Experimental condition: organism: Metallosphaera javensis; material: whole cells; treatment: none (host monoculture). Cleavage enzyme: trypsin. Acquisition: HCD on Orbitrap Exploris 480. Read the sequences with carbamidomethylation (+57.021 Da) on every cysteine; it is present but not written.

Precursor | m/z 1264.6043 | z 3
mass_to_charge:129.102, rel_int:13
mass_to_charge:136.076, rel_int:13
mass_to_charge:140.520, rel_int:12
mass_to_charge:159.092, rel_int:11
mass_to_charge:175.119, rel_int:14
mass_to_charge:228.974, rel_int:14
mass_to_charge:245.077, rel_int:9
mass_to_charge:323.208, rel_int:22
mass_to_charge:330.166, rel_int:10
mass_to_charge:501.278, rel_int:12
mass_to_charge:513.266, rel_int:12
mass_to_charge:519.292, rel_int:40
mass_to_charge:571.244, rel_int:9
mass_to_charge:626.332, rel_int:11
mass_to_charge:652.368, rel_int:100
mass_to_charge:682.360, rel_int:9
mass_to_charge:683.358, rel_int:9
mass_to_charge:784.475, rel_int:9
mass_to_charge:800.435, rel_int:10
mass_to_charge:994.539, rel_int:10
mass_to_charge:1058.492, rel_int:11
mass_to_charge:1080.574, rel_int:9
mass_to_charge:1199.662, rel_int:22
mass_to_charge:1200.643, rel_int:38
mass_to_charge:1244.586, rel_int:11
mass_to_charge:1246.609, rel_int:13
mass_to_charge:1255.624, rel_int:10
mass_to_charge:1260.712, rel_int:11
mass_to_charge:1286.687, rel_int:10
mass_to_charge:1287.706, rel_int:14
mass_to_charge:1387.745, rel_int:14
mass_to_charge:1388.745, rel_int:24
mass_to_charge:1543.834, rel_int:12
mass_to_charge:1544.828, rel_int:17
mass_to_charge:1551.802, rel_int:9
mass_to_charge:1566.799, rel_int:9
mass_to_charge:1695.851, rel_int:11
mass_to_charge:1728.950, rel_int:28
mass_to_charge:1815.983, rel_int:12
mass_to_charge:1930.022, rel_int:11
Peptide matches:
* PATDKPIGTLEQM(+15.99)LESAVAGETYEWTQMYPGYAK - 0.55
Measured neutral mass: 3790.791 Da
Ions assigned: 129.102 is y1-H2O, 136.076 is Y immonium, 513.266 is b5, 626.332 is b12^2, 1058.492 is y9, 159.092 is W immonium, 1244.586 is y10, 994.539 is b10